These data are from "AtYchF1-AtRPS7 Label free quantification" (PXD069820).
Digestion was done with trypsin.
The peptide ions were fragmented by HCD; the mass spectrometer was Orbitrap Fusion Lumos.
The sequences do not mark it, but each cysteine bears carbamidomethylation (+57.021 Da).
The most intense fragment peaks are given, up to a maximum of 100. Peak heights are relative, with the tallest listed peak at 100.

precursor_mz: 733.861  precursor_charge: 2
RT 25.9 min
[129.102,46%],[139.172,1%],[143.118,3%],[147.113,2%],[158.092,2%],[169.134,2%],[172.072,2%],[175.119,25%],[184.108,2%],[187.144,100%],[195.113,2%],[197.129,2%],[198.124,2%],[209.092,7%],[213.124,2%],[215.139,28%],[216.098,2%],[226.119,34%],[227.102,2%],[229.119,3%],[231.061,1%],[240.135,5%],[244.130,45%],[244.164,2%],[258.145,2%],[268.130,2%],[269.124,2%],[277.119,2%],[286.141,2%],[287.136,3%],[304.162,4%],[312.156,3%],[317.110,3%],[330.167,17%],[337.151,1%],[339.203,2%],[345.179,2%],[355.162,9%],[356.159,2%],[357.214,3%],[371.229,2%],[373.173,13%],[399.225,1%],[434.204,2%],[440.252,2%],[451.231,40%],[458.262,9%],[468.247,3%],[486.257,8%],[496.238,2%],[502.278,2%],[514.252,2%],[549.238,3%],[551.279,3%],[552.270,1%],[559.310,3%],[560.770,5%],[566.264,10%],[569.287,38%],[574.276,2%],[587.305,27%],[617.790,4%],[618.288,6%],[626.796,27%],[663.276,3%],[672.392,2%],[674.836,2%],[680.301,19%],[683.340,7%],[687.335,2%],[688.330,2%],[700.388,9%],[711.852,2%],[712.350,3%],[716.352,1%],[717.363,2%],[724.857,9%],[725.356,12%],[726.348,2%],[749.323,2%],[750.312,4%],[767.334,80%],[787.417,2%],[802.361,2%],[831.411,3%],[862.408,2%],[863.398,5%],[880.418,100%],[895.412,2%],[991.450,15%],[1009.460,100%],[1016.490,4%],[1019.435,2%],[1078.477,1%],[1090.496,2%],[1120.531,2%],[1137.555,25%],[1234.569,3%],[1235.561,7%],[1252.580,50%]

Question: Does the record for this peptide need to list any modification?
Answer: No, none.

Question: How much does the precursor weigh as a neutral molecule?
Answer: 1465.707 Da. Working: subtract the proton mass 1.00728 from the m/z, then multiply by 2.

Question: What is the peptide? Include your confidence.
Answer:
* TLDKELSNDFER - 99%

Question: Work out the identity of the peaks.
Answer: 158.092 y1-17 | 175.119 y1 | 187.144 a2 | 197.129 b2-18 | 215.139 b2 | 229.119 internal LD | 240.135 internal KE-18 | 244.130 internal DK | 258.145 internal KE | 277.119 internal FE | 287.136 y2-17 | 304.162 y2 | 312.156 b3-18 | 317.110 internal SND | 330.167 b3 | 355.162 internal DKE-18 | 357.214 internal LDK | 371.229 internal KEL | 373.173 internal DKE | 434.204 y3-17 | 440.252 b4-18 | 451.231 y3 | 458.262 b4 | 486.257 internal LDKE | 559.310 a5 | 560.770 y9-17^2 | 566.264 y4 | 569.287 y9^2 | 587.305 b5 | 617.790 y10-18^2 | 618.288 y10-17^2 | 626.796 y10^2 | 663.276 y5-17 | 672.392 a6 | 680.301 y5 | 683.340 y11^2 | 700.388 b6 | 724.857 parent-18^2 | 725.356 parent-18^2+i | 749.323 y6-18 | 750.312 y6-17 | 767.334 y6 | 787.417 b7 | 862.408 y7-18 | 863.398 y7-17 | 880.418 y7 | 991.450 y8-18 | 1009.460 y8 | 1016.490 b9 | 1120.531 y9-17 | 1137.555 y9 | 1234.569 y10-18 | 1235.561 y10-17 | 1252.580 y10

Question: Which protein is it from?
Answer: Annexin D1 (ANN1, Q9SYT0), residues 64 to 75.

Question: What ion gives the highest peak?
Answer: Ion y7 is the peak at m/z 880.418: the last 7 residues (LSNDFER), charge 1+.

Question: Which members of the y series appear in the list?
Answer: y1, y2, y3, y4, y5, y6, y7, y8, y9, y10 and y11.

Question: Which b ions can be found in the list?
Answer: b2, b3, b4, b5, b6, b7 and b9.